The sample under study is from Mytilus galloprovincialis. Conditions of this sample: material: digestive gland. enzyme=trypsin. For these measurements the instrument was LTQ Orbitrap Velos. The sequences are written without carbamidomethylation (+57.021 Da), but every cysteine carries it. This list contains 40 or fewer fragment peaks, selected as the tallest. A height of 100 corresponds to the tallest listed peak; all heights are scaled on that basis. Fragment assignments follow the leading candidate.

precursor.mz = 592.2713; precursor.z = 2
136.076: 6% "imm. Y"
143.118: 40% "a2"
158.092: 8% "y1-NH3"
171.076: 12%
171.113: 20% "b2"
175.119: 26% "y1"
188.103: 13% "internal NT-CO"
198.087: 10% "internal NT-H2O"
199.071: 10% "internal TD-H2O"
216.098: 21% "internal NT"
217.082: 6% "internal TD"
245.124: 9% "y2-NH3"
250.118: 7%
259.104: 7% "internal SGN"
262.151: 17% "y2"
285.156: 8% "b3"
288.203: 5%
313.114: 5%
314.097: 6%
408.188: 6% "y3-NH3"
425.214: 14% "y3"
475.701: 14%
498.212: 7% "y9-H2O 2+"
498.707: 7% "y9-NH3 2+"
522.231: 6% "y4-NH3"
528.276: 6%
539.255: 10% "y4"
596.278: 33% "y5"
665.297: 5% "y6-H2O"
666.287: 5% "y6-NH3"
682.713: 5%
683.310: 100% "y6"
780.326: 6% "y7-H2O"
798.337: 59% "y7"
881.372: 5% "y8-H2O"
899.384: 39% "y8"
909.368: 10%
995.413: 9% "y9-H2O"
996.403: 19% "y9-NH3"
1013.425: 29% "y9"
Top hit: GLNTDSGNYSR
Confidence in the match: confident
Mods: none; Elemental formula: C47H74N16O20; Calculated mass: 1182.5265 Da; Explained intensity: 89%; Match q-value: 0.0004; Observed mass: 1182.528 Da; Order not shown by the fragments: G1-L2